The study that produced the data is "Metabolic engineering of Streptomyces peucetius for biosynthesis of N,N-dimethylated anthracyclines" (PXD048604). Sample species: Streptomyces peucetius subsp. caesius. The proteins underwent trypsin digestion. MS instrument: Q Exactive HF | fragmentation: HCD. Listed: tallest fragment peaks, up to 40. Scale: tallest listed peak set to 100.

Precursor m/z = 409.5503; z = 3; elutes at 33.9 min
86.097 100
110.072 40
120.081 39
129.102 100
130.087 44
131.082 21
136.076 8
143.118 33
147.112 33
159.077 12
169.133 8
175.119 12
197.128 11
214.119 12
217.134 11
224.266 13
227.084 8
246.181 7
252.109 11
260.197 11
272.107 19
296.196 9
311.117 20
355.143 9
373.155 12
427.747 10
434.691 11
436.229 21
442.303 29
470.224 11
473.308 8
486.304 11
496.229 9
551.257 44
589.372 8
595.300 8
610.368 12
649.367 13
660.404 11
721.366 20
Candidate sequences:
- C[Pyro-carbamidomethyl]KTPFHNVIK (medium, 75%)
- something else (very low, 25%)
Peaks accounted for:
86.097 Imm-L/I
129.102 y1-H2O+
130.087 y1-NH3+
110.072 Imm-H
120.081 Imm-F
147.112 y1+
272.107 b2+
610.368 y5+
214.119 internal-NV
373.155 b3+
252.109 internal-HN
434.691 b7++
260.197 y2+
427.747 y7++
496.229 internal-PFHN
355.143 b3-H2O+
595.300 internal-PFHNV
473.308 y4+